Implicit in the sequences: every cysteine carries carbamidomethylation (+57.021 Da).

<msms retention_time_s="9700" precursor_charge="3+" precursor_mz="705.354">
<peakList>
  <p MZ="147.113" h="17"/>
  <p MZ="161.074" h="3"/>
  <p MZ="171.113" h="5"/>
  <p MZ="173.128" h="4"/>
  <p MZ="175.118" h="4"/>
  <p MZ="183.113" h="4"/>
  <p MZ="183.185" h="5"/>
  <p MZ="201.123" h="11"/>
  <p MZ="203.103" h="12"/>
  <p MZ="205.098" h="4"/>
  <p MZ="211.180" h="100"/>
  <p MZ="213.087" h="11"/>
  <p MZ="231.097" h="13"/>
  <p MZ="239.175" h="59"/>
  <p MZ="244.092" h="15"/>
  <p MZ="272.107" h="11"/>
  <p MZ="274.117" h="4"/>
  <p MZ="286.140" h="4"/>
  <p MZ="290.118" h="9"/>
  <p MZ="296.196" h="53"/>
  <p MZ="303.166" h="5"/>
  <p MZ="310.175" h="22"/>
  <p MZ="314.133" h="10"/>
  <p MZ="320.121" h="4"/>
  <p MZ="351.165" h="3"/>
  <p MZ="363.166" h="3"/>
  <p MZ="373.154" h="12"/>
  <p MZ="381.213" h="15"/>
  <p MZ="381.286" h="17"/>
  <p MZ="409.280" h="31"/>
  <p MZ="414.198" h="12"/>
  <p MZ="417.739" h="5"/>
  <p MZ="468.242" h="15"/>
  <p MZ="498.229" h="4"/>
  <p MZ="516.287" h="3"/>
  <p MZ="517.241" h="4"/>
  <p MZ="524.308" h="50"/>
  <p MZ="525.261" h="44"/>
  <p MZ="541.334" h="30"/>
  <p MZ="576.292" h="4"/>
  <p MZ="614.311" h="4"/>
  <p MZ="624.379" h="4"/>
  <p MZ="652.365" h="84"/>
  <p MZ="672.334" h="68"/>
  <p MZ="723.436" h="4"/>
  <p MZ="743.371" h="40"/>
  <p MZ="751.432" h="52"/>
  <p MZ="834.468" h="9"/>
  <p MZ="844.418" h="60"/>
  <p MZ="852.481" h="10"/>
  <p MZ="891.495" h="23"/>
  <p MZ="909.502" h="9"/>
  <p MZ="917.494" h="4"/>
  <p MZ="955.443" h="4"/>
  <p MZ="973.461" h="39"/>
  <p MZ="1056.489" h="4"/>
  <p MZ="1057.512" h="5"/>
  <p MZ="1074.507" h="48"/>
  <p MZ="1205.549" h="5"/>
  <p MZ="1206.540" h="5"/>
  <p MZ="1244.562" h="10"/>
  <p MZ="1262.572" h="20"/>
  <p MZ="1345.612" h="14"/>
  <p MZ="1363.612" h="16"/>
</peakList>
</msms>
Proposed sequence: [Delta:H(2)C(2)]-IVGLDQVTGMTETAFGSAYK
P(correct): 0.90
Close rivals: none
Mods: an acetaldehyde adduct on the N-terminus; Theoretical neutral mass: 2113.0402 Da; Share of listed intensity explained: 90%; Cleavages seen: 18 of 19; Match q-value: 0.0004; Taxon: Mus musculus; Residues whose order the peaks leave open: I1-V2
Peaks accounted for: y1 = 147.113 | y2 = 310.175 | y3 = 381.213 | y4 = 468.242 | y5 = 525.261 | y6 = 672.334 | y7 = 743.371 | y8 = 844.418 | y9 = 973.461 | y10 = 1074.507 | y11 = 1205.549 | y12 = 1262.572 | y13 = 1363.612 | b2 = 239.175 | b3 = 296.196 | b4 = 409.280 | b5 = 524.308 | b6 = 652.365 | b7 = 751.432 | b8 = 852.481 | b9 = 909.502 | y8-17(2+) = 414.198 | y9-18 = 955.443 | y10-18 = 1056.489 | y12-18 = 1244.562 | y13-18 = 1345.612 | b8-18 = 834.468 | b9-18 = 891.495 | a2 = 211.180 | a4 = 381.286 | a7 = 723.436 | int GL = 171.113 | int VT-28 = 173.128 | int VT-18 = 183.113 | int VT = 201.123 | int TE-28 = 203.103 | int FG = 205.098 | int TE-18 = 213.087 | int TE = 231.097 | int DQ = 244.092 | int TGM-18 = 272.107 | int GLD = 286.140 | int TGM = 290.118 | int AFGS = 363.166

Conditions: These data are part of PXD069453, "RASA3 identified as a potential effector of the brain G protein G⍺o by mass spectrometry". Source organism: Mus musculus. Whole brain lysate pretreated with GDP or GTPγS; anti-Gαo or control IgG crosslinked-bead IP; short SDS-PAGE gel plug, in-gel trypsin digestion; nanoACQUITY UPLC C18, Q Exactive Plus DDA HCD. Sample conditions: material: whole brain lysate immunoprecipitate; treatment: anti-Gαo IP, GDP; dose: 100 µM nucleotide; extract: gel plug in-gel tryptic digest. Protein digestion was performed with trypsin. Instrument: Q Exactive Plus, HCD.